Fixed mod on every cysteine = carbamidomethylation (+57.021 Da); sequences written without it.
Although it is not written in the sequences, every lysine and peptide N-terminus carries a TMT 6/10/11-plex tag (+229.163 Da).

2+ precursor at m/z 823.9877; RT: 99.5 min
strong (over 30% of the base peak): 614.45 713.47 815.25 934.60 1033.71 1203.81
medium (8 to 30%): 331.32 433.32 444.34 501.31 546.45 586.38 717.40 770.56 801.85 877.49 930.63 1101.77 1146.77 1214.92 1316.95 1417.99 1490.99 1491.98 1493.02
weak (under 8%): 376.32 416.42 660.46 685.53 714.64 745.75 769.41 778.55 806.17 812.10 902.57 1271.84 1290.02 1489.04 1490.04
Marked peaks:
mz,ion
331.32,b1
376.32,y1
433.32,y2
444.34,b2
501.31,b3
546.45,y3
586.38,a4
614.45,b4
660.46,y4
685.53,a5
713.47,b5
714.64,b5 isotope
717.40,y5
770.56,b6
815.25,precursor-H2O(2+)
877.49,y6
902.57,a7
930.63,b7
934.60,y7
1033.71,y8
1101.77,b9
1146.77,y9
1203.81,y10
1214.92,b10
1271.84,b11
1316.95,y11
Ranked matches:
1) TLGLVGCGNIGK [99%]
Formula: C66[13C]8H129N17[15N]2O20S; Theoretical neutral mass: 1645.9591 Da; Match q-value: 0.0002; Observed mass: 1645.961 Da; Order taken from the database: none

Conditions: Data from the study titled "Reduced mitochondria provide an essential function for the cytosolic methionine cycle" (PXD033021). Source organism: Paratrimastix pyriformis. The sample: material: cells; tmt channels: differential centrifugation subcellular fractions (LOPIT). Proteins were cut into peptides with trypsin. Data were collected with CID fragmentation on Orbitrap Fusion. Fragment tolerance: 0.5 m/z.